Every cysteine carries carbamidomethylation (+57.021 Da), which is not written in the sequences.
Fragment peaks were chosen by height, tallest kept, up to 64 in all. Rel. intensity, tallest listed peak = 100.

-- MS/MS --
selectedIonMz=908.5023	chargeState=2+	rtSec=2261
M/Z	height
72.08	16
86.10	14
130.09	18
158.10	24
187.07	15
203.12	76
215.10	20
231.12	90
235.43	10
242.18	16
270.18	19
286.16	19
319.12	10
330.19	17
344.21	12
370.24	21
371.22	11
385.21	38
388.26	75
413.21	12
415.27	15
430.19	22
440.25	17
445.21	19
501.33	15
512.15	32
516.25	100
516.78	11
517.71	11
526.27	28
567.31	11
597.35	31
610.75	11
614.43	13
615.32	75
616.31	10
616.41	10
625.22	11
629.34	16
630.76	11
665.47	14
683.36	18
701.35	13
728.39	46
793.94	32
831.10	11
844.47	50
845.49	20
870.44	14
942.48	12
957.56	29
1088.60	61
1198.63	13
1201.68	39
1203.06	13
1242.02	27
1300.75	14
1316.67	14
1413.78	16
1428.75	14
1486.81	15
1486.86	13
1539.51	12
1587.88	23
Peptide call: MVVDAVIMLDDLLQLK, probability 0.99
Modified residues: none | Error: +0.8 ppm | Intensity explained: 58% | Bond coverage: 10 of 15 | Observed mass: 1814.990 Da | Order not fixed by the main ion series: M1-V2, Q14-K16
Annotation:
y3: 388.26
y5: 614.43
y7: 844.47
y8: 957.56
y9: 1088.60
y10: 1201.68
y11: 1300.75
y13: 1486.81
b2: 231.12
b3: 330.19
b4: 445.21
b5: 516.25
b6: 615.32
b7: 728.39
b13: 1428.75
y1-NH3: 130.09
y2-H2O: 242.18
y3-H2O: 370.24
a2: 203.12
DA internal: 187.07
VD internal: 215.10
VVDA internal: 385.21
imm. V: 72.08
imm. L/I: 86.10

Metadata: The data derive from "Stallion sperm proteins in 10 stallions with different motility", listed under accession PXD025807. The specimen is from Equus caballus. The sample: material: spermatozoa; method: reversed-phase UHPLC, positive ESI, Q-TOF, auto MS/MS, label-free. Proteins were proteolysed with trypsin. MS2 fragmentation method: CID.